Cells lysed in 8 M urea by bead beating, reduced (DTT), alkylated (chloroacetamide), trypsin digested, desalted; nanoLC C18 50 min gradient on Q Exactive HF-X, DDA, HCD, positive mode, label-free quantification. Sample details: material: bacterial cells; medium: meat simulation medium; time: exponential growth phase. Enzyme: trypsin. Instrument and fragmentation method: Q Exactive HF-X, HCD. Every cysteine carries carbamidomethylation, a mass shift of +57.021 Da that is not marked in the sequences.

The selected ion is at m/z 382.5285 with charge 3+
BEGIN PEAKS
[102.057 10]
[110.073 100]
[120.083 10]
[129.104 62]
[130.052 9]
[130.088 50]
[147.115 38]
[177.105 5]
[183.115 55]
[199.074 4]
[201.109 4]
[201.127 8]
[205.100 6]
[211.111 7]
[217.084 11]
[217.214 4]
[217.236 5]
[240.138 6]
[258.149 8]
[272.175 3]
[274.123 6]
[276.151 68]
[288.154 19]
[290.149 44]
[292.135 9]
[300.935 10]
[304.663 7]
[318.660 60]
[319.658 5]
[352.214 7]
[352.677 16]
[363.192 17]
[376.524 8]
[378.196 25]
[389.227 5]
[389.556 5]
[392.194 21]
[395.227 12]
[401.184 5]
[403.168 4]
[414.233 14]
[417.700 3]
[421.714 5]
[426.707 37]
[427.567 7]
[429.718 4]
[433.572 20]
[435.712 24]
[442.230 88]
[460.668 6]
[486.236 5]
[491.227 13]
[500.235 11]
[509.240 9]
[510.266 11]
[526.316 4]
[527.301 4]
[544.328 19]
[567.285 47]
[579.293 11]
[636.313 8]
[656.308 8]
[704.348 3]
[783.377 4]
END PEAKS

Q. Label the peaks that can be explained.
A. 147.12 y1 +K; 363.19 y3 +SE; 510.27 y4 +F; 567.29 y5 +G; 704.35 y6 +H; 352.68 y6^2; 429.72 y8^2 +PG; 288.15 b2 +RM; 442.23 b4 +PG; 579.29 b5 +H; 290.15 b5^2; 636.31 b6 +G; 318.66 b6^2; 783.38 b7 +F; 392.19 b7^2; 435.71 b8^2 +S; 500.24 b9^2 +E; 129.10 y1-18; 130.09 y1-17; 258.15 y2-18; 486.24 y9-18^2; 426.71 b8-18^2; 491.23 b9-18^2; 414.23 a4; 376.52 prec-18^3; 177.11 int. GF-28; 199.07 int. SE-18; 205.10 int. GF; 217.08 int. SE; 274.12 int. GFS-18; 292.14 int. GFS; 102.06 imm(E); 110.07 imm(H); 120.08 imm(F)

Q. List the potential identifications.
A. RMPGHGFSEK (confidence 99%)

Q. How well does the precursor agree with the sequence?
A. The calculated value is m/z 382.5222, and the resulting error is +16.5 ppm.

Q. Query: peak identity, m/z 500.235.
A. For m/z 500.235, the assignment is b9^2: the first 9 residues (RMPGHGFSE), charge 2+.

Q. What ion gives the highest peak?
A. The peak at m/z 110.073 comes from imm(H), that is, the immonium ion of histidine.

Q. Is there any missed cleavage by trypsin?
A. 1, C-terminal to R1.